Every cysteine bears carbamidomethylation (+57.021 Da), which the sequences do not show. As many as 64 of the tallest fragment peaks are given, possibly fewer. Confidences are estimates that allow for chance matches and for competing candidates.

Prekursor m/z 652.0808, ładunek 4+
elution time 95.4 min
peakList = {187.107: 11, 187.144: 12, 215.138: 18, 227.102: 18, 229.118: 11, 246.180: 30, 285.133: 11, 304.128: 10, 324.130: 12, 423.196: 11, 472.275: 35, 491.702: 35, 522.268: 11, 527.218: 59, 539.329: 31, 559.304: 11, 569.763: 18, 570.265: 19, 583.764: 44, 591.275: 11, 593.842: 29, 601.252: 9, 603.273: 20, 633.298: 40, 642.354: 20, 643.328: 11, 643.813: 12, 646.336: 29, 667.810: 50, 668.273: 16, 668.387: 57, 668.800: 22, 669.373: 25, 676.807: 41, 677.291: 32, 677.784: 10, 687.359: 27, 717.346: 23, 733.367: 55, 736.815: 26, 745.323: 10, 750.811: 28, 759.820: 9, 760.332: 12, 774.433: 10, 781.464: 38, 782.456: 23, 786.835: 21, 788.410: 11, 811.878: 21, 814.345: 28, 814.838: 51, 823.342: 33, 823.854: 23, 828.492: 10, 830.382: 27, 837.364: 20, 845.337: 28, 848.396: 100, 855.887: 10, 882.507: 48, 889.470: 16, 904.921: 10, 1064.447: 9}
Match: FN[Deamidated]SHESAAHAIVSVNGTTIEGHVVK
Probability: 90%
Share of listed intensity explained: 33%
Cleavages seen: 11 of 24
Source protein: Cytotoxic granule associated RNA binding protein TIA1 (TIA1, P31483)
Residues: 256-280
Neutral mass: 2604.294 Da
Order not fixed by the main ion series: F1-A8, V14-G16, I19-E20, G21-V23, V24-K25
Explained peaks:
- y2, 246.18
- y5, 539.33
- y7, 781.46
- y8, 882.51
- b8, 845.34
- b9^2+, 491.70
- b10^2+, 527.22
- b11^2+, 583.76
- b12^2+, 633.30
- b13^2+, 676.81
- b16^2+, 811.88
- b13-H2O^2+, 667.81
- b14-H2O^2+, 717.35
- internal EGH, 324.13
- internal EGHV, 423.20

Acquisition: Biological source: Homo sapiens. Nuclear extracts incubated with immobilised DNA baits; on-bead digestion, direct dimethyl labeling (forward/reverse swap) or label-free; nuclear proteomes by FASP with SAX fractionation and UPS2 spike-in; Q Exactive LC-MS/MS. Recorded for this sample: strain: K562; treatment: none (nuclear proteome); extract: nuclear extract, FASP digest; method: label-free, SAX fractionation; fraction: SAX pH 6. enzyme=trypsin. How were the ions fragmented? By HCD.